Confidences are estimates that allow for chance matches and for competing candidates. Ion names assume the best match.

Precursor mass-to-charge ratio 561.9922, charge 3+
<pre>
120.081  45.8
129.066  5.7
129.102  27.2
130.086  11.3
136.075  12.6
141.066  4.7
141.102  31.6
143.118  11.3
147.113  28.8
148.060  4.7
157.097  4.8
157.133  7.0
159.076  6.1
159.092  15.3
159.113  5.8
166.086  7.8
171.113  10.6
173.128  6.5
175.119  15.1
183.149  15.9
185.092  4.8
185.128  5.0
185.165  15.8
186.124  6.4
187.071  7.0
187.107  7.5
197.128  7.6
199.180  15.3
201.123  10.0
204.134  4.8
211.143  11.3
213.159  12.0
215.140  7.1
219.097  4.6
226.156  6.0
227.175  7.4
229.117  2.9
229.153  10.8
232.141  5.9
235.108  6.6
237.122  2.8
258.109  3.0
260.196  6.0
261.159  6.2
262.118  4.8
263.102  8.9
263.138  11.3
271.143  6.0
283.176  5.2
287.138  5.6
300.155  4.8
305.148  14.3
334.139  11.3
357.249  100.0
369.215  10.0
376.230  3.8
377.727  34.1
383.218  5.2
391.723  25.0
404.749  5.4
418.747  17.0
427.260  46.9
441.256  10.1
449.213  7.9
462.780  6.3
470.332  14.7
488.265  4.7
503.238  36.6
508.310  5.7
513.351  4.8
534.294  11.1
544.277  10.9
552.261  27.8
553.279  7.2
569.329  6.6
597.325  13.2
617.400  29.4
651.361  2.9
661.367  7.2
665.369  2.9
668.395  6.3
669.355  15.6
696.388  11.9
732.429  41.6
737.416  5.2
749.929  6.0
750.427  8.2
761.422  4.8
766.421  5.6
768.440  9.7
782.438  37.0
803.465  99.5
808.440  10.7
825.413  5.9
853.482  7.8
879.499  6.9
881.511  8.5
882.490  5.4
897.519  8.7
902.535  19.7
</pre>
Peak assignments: 147.113 -> y1 +K, 260.196 -> y2 +L, 357.249 -> y3 +P, 470.332 -> y4 +L, 617.400 -> y5 +F, 732.429 -> y6 +D, 803.465 -> y7 +A, 902.535 -> y8 +V, 508.310 -> y9^2 +L, 749.929 -> y13^2, 283.176 -> b2 +K[+57.0215]P, 669.355 -> b5 +KEE, 782.438 -> b6 +L, 391.723 -> b6^2, 881.511 -> b7 +V, 441.256 -> b7^2, 534.294 -> b9^2 +AD, 129.102 -> y1-18, 130.086 -> y1-17, 143.118 -> internal-VA-28, 159.076 -> internal-AD-28, 171.113 -> internal-VA, 183.149 -> internal-LP-28, 185.165 -> internal-LV-28, 187.071 -> internal-AD, 211.143 -> internal-LP, 213.159 -> internal-LV, 226.156 -> internal-PK, 235.108 -> internal-DF-28, 261.159 -> internal-FL, 263.102 -> internal-DF, 334.139 -> internal-ADF, 597.325 -> internal-PKEEL, 696.388 -> internal-PKEELV, 120.081 -> Imm-F, 750.427 -> y13^2 isotope
Peptide call: K[+57.0215]PKEELVADFLPLK
Probability correct: 60%
Other candidates: [+57.0215]-KPKEELVADFLPLK (30%); another sequence or form (10%)
The peaks do not settle the modification site.
Observed mass: 1682.955 Da

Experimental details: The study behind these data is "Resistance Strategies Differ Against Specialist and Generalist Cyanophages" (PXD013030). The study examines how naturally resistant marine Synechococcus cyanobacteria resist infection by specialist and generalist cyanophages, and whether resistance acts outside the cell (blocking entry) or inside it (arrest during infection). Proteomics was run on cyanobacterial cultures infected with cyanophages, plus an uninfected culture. Experimental condition: organism: Synechococcus; treatment: cyanophage infection. Digestion: trypsin. MS2 spectra: HCD, acquired on Q Exactive.